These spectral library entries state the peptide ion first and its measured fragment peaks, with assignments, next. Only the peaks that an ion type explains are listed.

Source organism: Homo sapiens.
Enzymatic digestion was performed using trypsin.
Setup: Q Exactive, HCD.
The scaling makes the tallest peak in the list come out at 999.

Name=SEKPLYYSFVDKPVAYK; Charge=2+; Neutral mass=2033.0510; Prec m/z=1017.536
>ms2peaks
[120.081,65] (immonium F), [129.102,999] (y1-H2O), [136.075,144] (immonium Y), [147.112,74] (y1), [189.086,32] (a2), [268.165,27] (internal PVA)
[310.174,61] (y2), [327.167,21] (b3-H2O), [345.176,21] (b3), [374.204,126] (internal PLY), [381.213,79] (y3), [502.302,28] (internal KPLY)
[555.309,29] (b5), [577.334,140] (y5), [705.425,129] (y6), [718.376,31] (b6), [820.450,54] (y7), [845.446,66] (y14++)
[881.435,30] (b7), [909.487,29] (y15++), [919.529,27] (y8), [1153.617,128] (y10), [1316.689,106] (y11), [1461.721,26] (y12-H2O)
[1479.722,64] (y12)
Probability correct: 0.99

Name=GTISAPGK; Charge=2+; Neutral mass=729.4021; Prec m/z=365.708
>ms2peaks
[129.102,113] (y1-H2O), [130.087,51] (y1-NH3), [131.082,203] (a2), [141.066,61] (b2-H2O), [141.102,19] (internal AP-CO), [147.113,137] (y1)
[155.082,37] (internal PG), [159.076,123] (b2), [169.098,18] (internal AP), [173.128,62] (internal IS-CO), [183.113,37] (internal IS-H2O), [186.124,42] (y2-H2O)
[201.124,42] (internal IS), [204.134,179] (y2), [254.150,65] (b3-H2O), [283.176,74] (y3-H2O), [286.674,10] (y6++), [301.187,999] (y3)
[354.213,23] (y4-H2O), [356.703,10] (precursor-H2O++), [372.224,127] (y4), [441.247,12] (y5-H2O), [459.256,297] (y5), [572.340,93] (y6)
Probability correct: 0.99